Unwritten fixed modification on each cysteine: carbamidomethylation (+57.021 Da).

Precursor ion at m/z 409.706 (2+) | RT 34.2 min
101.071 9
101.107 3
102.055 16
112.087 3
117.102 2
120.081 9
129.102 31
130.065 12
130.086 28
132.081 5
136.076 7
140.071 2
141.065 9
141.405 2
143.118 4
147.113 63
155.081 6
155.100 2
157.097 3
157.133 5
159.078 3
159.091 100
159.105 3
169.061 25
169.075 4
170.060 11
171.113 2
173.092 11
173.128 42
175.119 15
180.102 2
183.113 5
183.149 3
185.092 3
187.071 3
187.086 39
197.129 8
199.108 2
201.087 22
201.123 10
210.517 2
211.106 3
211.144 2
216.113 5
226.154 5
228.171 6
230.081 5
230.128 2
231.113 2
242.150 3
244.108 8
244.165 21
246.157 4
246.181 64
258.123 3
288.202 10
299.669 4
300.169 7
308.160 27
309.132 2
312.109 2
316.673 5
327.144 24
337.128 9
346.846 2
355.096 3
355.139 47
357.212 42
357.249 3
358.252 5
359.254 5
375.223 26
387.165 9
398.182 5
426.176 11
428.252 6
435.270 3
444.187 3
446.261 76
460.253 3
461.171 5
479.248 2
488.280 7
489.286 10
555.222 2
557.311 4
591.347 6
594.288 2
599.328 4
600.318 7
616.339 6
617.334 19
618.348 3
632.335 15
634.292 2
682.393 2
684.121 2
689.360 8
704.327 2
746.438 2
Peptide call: EGWAEVK
How sure: 99%
Modifications: none
Backbone bonds with an ion: 6 of 6
From protein: SUI1 domain-containing protein (MARPO_0055s0060, A0A2R6WVD0)
Location: 57-63
Protein's organism: Marchantia polymorpha
Stretches of unproven order: none
Assigned peaks:
mz,ion
147.11,y1
246.18,y2
375.22,y3
446.26,y4
632.34,y5
316.67,y5++
689.36,y6
187.07,b2
444.19,b4
129.10,y1-H2O
130.09,y1-NH3
228.17,y2-H2O
357.21,y3-H2O
428.25,y4-H2O
308.16,y5-NH3++
169.06,b2-H2O
355.14,b3-H2O
426.18,b4-H2O
555.22,b5-H2O
102.06,a1
159.08,a2
173.09,int(AE-CO)
201.09,int(AE)
216.11,int(GW-CO)
230.13,int(WA-CO)
244.11,int(GW)
258.12,int(WA)
387.17,int(WAE)
101.11,immonium K
159.09,immonium W

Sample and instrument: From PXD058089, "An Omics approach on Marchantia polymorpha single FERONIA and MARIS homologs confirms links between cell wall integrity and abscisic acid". Species sampled: Marchantia polymorpha. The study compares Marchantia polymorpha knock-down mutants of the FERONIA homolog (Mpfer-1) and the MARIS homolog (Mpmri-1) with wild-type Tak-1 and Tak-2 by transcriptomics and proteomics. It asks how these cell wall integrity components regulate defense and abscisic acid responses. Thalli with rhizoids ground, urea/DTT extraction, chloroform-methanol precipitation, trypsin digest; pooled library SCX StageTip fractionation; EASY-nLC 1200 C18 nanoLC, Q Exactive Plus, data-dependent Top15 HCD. Sample details: run type: fraction series; material: thallus with rhizoids; pooled conditions: Tak-1, Tak-2, Mpfer-1, Mpmri-1; extract: strong cation exchange fractionation; fraction: SCX fraction 5. The digestion used trypsin. Acquisition details: instrument Q Exactive Plus, fragmentation HCD.